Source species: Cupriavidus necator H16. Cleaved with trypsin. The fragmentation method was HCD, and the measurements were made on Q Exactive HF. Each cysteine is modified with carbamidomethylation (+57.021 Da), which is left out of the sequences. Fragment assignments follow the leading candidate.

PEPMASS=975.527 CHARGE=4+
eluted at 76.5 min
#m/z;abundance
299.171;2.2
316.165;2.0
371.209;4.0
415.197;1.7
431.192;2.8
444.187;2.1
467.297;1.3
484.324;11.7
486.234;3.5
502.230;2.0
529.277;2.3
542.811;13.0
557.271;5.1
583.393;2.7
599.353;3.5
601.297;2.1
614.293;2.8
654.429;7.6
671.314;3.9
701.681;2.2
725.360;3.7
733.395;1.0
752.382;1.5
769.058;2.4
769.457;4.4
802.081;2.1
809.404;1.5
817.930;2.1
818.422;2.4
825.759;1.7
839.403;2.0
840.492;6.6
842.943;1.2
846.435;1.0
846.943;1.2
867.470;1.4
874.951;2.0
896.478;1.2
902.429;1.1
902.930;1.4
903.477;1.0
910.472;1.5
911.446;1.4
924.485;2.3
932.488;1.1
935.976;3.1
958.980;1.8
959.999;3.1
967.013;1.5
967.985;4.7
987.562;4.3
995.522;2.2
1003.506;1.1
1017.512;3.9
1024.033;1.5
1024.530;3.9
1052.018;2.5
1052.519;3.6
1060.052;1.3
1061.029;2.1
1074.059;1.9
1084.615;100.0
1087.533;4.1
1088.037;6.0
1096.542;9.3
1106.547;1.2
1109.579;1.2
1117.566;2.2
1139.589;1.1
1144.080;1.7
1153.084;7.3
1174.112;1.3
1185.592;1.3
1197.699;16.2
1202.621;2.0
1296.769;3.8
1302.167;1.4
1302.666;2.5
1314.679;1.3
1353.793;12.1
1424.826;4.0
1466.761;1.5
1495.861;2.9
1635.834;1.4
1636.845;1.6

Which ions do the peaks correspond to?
{"int(VAAG)": 299.171, "int(PFA)": 316.165, "b3": 371.209, "int(WLD)": 415.197, "int(PFAD)": 431.192, "y4-NH3": 467.297, "y4": 484.324, "b4": 486.234, "int(PFADA)": 502.230, "a5": 529.277, "y10(2+)": 542.811, "b5": 557.271, "y5": 583.393, "y11(2+)": 599.353, "int(PFADAV)": 601.297, "b6": 614.293, "y6": 654.429, "b7": 671.314, "y7": 769.457, "b9": 839.403, "y8": 840.492, "b18(2+)": 842.943, "b20(2+)": 935.976, "y9": 987.562, "b21(2+)": 1017.512, "b22-H2O(2+)": 1052.018, "b22-H2O(2+)+i": 1052.519, "b22(2+)": 1061.029, "y10": 1084.615, "b23-H2O(2+)": 1087.533, "b23-H2O(2+)+i": 1088.037, "b23(2+)": 1096.542, "b24-H2O(2+)": 1144.080, "b24(2+)": 1153.084, "y11": 1197.699, "b25(2+)": 1202.621, "y12": 1296.769, "b28(2+)": 1302.167, "b28(2+)+i": 1302.666, "y13": 1353.793, "y14": 1424.826, "b16-H2O": 1466.761, "y15": 1495.861}

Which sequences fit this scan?
AWLDAGGPAPALVAGHSLGEYSALVAAGVIPFADAVPLVR
Confidence: 99%

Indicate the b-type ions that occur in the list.
b3, b4, b5, b6, b7, b9, b18, b20, b21, b22, b23, b24, b25 and b28.

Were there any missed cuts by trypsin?
No, none.

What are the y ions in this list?
y4, y5, y6, y7, y8, y9, y10, y11, y12, y13, y14 and y15.

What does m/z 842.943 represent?
You are looking at b18(2+) at m/z 842.943, which corresponds to the first 18 residues (AWLDAGGPAPALVAGHSL), charge 2+.